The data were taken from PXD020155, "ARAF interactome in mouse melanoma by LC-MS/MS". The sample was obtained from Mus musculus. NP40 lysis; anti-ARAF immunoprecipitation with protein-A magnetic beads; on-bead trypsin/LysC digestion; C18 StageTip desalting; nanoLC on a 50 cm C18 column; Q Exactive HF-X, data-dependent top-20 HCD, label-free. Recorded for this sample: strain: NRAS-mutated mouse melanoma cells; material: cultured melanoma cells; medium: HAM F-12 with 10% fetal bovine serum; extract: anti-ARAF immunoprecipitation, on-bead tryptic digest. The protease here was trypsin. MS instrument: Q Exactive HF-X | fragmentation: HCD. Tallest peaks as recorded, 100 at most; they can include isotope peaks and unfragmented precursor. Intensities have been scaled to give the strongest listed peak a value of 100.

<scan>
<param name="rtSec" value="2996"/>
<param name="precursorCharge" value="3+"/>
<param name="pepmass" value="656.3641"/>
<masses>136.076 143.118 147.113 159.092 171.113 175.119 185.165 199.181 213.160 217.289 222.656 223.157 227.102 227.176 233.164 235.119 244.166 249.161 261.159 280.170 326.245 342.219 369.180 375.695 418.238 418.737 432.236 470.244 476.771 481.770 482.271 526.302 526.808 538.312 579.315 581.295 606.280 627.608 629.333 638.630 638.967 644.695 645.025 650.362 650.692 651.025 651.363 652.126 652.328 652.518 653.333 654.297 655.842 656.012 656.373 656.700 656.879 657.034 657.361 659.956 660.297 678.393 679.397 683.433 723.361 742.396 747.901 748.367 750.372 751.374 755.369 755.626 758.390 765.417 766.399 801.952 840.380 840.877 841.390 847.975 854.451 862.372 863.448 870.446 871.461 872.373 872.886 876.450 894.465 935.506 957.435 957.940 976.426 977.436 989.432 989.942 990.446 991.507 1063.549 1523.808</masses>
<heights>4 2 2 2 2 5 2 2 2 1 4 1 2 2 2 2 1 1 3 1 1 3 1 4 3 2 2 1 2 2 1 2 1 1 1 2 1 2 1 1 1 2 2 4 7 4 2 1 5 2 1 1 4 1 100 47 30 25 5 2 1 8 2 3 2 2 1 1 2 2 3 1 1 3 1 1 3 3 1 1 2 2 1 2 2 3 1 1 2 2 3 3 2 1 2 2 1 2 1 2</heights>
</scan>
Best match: QQAREAAVLLQAEDRLR
Conf.: 90%
Molecular formula: C82H143N29O27
Precursor error: -0.2 ppm
Share of listed intensity explained: 10%
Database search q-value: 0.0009
Protein's organism: Mus musculus
Residues whose order the peaks leave open: Q1-A7, L9-E13, R15-L16
Peak assignments: 175.119: y1; 222.656: y3²⁺; 223.157: y3²⁺ M+1; 280.170: y4²⁺; 650.362: parent-H2O³⁺; 650.692: parent-NH3³⁺; 651.025: parent-NH3³⁺ M+1; 651.363: parent-NH3³⁺ M+2; 742.396: y6-NH3; 755.369: b7; 854.451: b8; 870.446: y7-NH3; 1523.808: b14